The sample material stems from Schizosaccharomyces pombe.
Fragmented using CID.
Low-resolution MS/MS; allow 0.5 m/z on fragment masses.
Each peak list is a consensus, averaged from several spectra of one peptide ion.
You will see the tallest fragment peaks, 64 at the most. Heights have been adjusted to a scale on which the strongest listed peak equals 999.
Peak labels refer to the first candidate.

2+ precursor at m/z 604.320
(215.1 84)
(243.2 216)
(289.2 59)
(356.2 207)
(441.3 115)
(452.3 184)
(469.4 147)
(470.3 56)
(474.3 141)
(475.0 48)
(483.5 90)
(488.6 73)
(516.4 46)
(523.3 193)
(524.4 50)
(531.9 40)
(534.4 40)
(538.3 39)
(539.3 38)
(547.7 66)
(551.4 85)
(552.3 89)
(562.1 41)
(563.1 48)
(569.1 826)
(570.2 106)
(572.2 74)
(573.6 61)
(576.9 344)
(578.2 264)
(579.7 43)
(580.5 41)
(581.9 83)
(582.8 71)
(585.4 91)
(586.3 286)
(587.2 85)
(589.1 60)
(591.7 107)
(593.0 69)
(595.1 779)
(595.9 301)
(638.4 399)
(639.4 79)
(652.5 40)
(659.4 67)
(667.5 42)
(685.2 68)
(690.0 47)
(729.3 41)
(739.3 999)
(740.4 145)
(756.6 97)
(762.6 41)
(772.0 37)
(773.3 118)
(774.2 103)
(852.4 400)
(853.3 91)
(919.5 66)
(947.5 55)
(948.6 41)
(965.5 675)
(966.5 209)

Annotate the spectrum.
289.2 y2 | 452.3 y3 | 523.3 y4 | 638.4 y5 | 739.3 y6 | 852.4 y7 | 965.5 y8 | 483.5 y8^2 | 243.2 b2 | 356.2 b3 | 469.4 b4 | 756.6 b7 | 919.5 b8 | 947.5 y8-18 | 552.3 b5-18 | 667.5 b6-18 | 215.1 a2 | 441.3 a4 | 595.1 prec-18^2 | 470.3 b4 iso1 | 524.4 y4 iso1 | 639.4 y5 iso1 | 740.4 y6 iso1 | 853.3 y7 iso1 | 966.5 y8 iso1

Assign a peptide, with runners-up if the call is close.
{"LELLTDAYNR": 0.99}